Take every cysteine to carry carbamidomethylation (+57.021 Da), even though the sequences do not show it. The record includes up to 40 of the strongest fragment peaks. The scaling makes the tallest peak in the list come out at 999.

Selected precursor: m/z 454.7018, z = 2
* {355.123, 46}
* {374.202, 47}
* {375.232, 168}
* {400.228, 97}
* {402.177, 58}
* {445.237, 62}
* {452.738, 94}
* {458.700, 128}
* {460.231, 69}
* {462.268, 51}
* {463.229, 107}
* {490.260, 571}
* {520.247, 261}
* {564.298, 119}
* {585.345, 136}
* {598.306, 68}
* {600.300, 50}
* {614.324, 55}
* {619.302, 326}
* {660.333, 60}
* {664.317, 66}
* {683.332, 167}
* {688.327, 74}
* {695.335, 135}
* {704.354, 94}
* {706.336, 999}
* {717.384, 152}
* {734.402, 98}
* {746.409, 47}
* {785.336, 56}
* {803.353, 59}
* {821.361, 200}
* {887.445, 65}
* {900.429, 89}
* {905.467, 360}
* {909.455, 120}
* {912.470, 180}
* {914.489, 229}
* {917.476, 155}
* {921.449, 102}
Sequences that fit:
  SDSEDVTR 0.98
Theoretical neutral mass: 907.3883 Da; Mass error: +0.8 ppm; Share of listed intensity explained: 41%; Bond coverage: 5 of 7; From protein: Homeobox protein Meis1 (Meis1, Q60954); Position in protein: 196-203; Protein's organism: Mus musculus; Precursor neutral mass: 907.389 Da
Peak annotations:
- 375.23: y3
- 490.26: y4
- 619.30: y5
- 706.34: y6
- 821.36: y7
- 688.33: y6-18
- 803.35: y7-18
- 402.18: y7-18^2

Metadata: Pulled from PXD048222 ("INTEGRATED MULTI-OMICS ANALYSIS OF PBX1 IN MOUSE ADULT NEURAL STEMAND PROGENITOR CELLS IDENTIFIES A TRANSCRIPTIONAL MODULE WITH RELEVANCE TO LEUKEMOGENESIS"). Sample origin: Mus musculus. Digestion was done with trypsin. Instrument | timsTOF Pro 2. Multiply charged fragments may be listed at their singly charged m/z, since the data were charge-deconvoluted.